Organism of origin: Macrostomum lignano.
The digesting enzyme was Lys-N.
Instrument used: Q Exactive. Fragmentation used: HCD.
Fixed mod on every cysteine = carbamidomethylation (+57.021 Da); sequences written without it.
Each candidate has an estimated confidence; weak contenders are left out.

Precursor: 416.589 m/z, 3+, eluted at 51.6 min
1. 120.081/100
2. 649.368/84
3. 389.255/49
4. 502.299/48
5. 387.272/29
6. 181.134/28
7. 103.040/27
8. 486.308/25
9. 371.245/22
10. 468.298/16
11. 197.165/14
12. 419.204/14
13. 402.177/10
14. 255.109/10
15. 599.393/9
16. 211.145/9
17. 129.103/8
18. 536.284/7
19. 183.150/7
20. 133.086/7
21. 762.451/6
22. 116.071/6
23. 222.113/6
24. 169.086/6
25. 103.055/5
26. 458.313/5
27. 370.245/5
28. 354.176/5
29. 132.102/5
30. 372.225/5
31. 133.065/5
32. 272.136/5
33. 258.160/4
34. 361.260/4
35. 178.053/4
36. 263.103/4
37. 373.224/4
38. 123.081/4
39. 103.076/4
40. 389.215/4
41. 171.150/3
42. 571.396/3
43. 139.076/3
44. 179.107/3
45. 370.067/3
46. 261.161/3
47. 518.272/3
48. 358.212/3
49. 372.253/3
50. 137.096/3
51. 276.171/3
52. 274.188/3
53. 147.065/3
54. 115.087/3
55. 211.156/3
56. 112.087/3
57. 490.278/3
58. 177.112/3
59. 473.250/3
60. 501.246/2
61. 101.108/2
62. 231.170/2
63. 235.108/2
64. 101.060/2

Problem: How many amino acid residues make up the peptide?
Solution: A total of 10 residues.

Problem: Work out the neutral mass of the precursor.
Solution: 1246.745 Da, calculated as (m/z − 1.00728) × 3.

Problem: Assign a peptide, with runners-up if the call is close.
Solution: KFLPLFDRVL
ID confidence: firm, 99%

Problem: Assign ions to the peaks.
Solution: F immonium at 120.081 | y5 at 649.368 | b3 at 389.255 | y4 at 502.299 | y3 at 387.272 | b4 at 486.308 | b3-H2O at 371.245 | b4-H2O at 468.298 | FDR internal at 419.204 | b5 at 599.393 | LP internal at 211.145 | LP-CO internal at 183.150 | y6 at 762.451 | a4 at 458.313 | y3-NH3 at 370.245 | y1 at 132.102 | b3-NH3 at 372.225 | DR internal at 272.136 | b2-H2O at 258.160 | a3 at 361.260 | FD internal at 263.103 | a5 at 571.396 | FL internal at 261.161 | FDRV internal at 518.272 | FLP internal at 358.212 | b2 at 276.171 | R-NH3 immonium at 112.087 | a1 at 101.108 | y2 at 231.170 | FD-CO internal at 235.108